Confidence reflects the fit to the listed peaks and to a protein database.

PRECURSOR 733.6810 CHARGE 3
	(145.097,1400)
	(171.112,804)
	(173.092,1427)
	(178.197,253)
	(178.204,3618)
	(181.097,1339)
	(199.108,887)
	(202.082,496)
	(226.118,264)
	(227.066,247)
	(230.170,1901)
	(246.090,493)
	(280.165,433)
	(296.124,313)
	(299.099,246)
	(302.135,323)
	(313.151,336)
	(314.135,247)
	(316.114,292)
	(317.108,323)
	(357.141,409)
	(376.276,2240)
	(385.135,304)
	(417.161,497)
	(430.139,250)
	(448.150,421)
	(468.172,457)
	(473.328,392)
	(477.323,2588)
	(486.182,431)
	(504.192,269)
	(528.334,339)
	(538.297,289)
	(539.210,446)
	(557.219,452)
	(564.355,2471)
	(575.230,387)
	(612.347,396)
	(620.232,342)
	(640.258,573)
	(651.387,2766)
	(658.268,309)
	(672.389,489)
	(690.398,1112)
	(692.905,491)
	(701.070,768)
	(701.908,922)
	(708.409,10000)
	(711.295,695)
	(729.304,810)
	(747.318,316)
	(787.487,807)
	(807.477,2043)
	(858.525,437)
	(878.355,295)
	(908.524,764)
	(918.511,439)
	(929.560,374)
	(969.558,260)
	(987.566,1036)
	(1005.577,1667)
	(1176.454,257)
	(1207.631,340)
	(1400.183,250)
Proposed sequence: TAEDSATAMNSDPTVGSSTK[TMT6plex]
Estimated confidence: 0.99
Theoretical neutral mass: 2198.0212 Da | Precursor mass error: +0.0 ppm | Share of listed intensity explained: 73% | Backbone bonds with an ion: 16 of 19 | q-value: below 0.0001 | Protein: RNA-binding protein 47 (Rbm47, Q91WT8) | Protein's organism: Mus musculus | Neutral mass: 2198.021 Da | Stretches of unproven order: T1-A2, T7-A8, S11-D12
Ions assigned:
- a2, 145.097
- int(PT-CO), 171.112
- b2, 173.092
- int(PT-H2O), 181.097
- int(PT), 199.108
- int(NS), 202.082
- whole tag, 230.170
- int(MN), 246.090
- int(DPT-H2O), 296.124
- int(NSD-H2O), 299.099
- b3, 302.135
- int(DPT), 314.135
- int(AED), 316.114
- int(NSD), 317.108
- y1, 376.276
- b4, 417.161
- int(MNSD), 448.150
- y2, 477.323
- b5-H2O, 486.182
- b5, 504.192
- b6-H2O, 557.219
- y3, 564.355
- b6, 575.230
- y4, 651.387
- b7-H2O, 658.268
- y5-H2O, 690.398
- y5, 708.409
- b8-H2O, 729.304
- b8, 747.318
- y6, 807.477
- b9, 878.355
- y7, 908.524
- y8-H2O, 987.566
- y8, 1005.577
- b12-H2O, 1176.454
- y10, 1207.631

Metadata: Species sampled: Mus musculus. Sample conditions: run type: fraction series; material: liver; genotype: Hlcs floxed; time: 24 h fasted; tmt mix: eGFP-injected control and iCre-injected Hlcs liver knockout; fraction: 14. Proteins were cut into peptides with trypsin. Instrument used: Orbitrap Fusion Lumos. Fragmentation used: HCD.